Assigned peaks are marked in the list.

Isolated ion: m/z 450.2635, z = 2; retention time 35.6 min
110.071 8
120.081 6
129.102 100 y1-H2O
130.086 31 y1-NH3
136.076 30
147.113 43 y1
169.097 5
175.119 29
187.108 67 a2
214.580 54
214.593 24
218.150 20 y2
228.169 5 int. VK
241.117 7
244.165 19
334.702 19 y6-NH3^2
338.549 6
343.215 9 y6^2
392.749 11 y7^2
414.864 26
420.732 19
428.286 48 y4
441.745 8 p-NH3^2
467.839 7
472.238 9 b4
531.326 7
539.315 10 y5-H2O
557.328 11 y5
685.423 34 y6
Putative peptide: DVKEPLAK [99%]
Calculated monoisotopic mass: 898.5124 Da
Share of listed intensity explained: 63%
Backbone bonds with an ion: 6 of 7
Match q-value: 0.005
From protein: Flagellar M-ring protein (fliF, B9LA40)
Location: 352-359
Precursor neutral mass: 898.512 Da
Residues whose order the peaks leave open: P5-L6

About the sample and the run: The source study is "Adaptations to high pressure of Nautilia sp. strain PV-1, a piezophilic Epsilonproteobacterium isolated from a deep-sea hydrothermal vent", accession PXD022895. The sample originates from Nautilia sp. PV-1. Experimental condition: strain: PV-1; material: cells; genome: NZ_CP026530. Proteolysis: trypsin. MS instrument: Q Exactive HF.